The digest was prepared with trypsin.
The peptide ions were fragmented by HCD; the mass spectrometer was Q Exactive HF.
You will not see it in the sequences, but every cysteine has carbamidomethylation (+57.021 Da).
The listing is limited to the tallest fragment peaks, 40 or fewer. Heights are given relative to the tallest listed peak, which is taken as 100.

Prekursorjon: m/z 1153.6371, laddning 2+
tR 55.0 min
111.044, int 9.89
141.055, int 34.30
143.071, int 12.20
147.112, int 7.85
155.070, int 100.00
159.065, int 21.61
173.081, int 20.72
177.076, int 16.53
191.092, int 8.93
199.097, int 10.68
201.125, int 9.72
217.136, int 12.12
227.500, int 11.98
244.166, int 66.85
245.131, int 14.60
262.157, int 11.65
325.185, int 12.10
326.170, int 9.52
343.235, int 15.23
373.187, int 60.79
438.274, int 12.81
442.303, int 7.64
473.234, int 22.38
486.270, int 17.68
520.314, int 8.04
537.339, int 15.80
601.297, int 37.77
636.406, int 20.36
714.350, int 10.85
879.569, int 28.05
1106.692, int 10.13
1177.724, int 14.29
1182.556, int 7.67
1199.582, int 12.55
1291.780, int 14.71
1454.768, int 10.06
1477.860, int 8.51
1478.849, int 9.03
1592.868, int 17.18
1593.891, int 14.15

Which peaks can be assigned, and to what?
147.112 y1; 201.125 a2; 244.166 y2; 325.185 int NLP; 326.170 b3; 343.235 y3; 373.187 int PFQ; 438.274 int NLPL; 442.303 y4; 473.234 b4; 486.270 int LPFQ; 537.339 int PLNIV; 601.297 b5; 636.406 int PLNIVV; 879.569 y8; 1106.692 y10; 1177.724 y11; 1182.556 b10-H2O; 1291.780 y12; 1477.860 y13; 1592.868 y14

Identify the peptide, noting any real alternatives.
1) DLPFQIDWNANLPLNIVVPK (very strong)

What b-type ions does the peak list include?
b3, b4 and b5.

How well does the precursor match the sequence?
Error in ppm: +5.5 (calculated m/z 1153.6308).

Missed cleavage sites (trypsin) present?
It has none.